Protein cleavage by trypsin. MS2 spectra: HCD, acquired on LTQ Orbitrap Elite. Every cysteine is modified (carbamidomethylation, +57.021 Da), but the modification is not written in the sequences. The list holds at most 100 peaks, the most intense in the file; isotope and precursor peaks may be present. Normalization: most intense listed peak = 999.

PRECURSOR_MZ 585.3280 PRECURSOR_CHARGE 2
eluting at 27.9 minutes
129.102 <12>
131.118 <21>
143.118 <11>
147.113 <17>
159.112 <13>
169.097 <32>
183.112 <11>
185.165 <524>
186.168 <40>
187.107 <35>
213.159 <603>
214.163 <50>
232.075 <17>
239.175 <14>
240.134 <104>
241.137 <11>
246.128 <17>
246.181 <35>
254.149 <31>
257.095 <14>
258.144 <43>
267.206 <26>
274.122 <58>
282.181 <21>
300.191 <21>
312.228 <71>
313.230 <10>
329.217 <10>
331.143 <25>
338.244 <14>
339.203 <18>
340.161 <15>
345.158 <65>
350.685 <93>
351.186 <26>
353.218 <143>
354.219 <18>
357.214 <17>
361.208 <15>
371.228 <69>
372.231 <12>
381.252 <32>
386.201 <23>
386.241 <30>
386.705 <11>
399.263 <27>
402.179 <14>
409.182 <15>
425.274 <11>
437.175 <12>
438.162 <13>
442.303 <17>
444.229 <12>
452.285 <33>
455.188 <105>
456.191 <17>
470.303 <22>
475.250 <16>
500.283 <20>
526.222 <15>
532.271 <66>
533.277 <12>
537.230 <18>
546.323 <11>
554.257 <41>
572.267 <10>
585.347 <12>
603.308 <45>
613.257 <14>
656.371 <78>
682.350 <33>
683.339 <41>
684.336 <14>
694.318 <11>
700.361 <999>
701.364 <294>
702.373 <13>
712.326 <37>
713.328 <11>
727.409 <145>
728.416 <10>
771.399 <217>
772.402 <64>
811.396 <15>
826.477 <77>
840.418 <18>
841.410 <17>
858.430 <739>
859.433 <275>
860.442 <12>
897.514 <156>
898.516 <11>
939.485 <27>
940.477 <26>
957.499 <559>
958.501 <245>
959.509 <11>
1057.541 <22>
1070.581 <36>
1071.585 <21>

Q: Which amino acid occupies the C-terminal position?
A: It is lysine (K).

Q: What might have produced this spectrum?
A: VLVSAPAGNDVK, probability 0.99

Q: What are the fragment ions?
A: y1-H2O 129.102; y1 147.113; VS-CO internal 159.112; AP internal 169.097; a2 185.165; a2 iso1 186.168; VS internal 187.107; b2 213.159; b2 iso1 214.163; APA internal 240.134; APA internal iso1 241.137; y2 246.181; VSA internal 258.144; LVS-H2O internal 282.181; LVS internal 300.191; b3 312.228; b3 iso1 313.230; PAGN internal 340.161; y7++ 350.685; y7++ iso1 351.186; y3 361.208; LVSA internal 371.228; LVSA internal iso1 372.231; b4-H2O 381.252; y8++ 386.201; y8++ iso1 386.705; b4 399.263; b5-H2O 452.285; PAGND internal 455.188; PAGND internal iso1 456.191; y4 475.250; y5 532.271; y5 iso1 533.277; PAGNDV internal 554.257; y6 603.308; y7-H2O 682.350; y7-NH3 683.339; y7 700.361; y7 iso1 701.364; y7 iso2 702.373; y8 771.399; y8 iso1 772.402; y9-H2O 840.418; y9-NH3 841.410; y9 858.430; y9 iso1 859.433; y9 iso2 860.442; y10-H2O 939.485; y10-NH3 940.477; y10 957.499; y10 iso1 958.501; y10 iso2 959.509; y11 1070.581; y11 iso1 1071.585